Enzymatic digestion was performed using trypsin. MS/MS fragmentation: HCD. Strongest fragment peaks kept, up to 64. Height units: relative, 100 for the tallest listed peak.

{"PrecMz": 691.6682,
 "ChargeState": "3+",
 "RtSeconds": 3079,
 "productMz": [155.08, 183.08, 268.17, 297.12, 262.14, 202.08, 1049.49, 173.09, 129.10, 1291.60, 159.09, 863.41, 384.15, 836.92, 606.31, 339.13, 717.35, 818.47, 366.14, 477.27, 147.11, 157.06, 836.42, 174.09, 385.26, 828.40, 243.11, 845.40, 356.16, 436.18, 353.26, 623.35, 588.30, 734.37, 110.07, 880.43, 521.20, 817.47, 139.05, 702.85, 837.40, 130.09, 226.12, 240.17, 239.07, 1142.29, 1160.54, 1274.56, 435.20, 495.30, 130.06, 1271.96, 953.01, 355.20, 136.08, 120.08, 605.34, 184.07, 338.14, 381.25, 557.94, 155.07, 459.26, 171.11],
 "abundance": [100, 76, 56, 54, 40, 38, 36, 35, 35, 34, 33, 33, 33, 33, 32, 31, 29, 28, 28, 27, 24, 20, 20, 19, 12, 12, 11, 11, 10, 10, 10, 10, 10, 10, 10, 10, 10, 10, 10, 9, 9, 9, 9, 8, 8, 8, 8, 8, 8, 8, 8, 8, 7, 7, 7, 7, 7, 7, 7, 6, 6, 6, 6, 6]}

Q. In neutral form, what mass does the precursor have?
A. Neutral mass = 3 × (m/z − 1.00728) = 2071.983 Da.

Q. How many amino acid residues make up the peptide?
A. Peptide length = 18 residues.

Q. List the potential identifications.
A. EANSPGIINQWQ(+0.98)QESKDK (prob. 95%)

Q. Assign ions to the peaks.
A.
int PG 155.08
b2-H2O+ 183.08
int PGI 268.17
b3-H2O+ 297.12
y2+ 262.14
int NS 202.08
y8+ 1049.49
a2+ 173.09
y1-H2O+ 129.10
y10+ 1291.60
imm. W 159.09
y7+ 863.41
b4-H2O+ 384.15
y5+ 606.31
y6-NH3+ 717.35
y4+ 477.27
y1+ 147.11
y14++ 836.42
int NS-CO 174.09
int NQ 243.11
y7-H2O+ 845.40
int NSPG 356.16
int PGIINQ 623.35
y5-H2O+ 588.30
y6+ 734.37
y11++ 702.85
y1-NH3+ 130.09
y9-NH3+ 1160.54
y10-NH3+ 1274.56
int PGIIN 495.30
int SPGI 355.20
int NS-H2O 184.07
int PGII 381.25
y4-H2O+ 459.26
int GI 171.11

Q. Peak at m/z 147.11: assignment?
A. The ion at m/z 147.11 is y1+, corresponding to the last residue (K), charge 1+.

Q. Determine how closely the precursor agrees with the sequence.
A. +0.8 ppm, based on a calculated m/z of 691.6676.

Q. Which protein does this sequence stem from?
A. Protein Smaug homolog 1 (SAMD4A, Q9UPU9), residues 61 to 78.

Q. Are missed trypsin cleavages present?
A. The count is 1, after K16.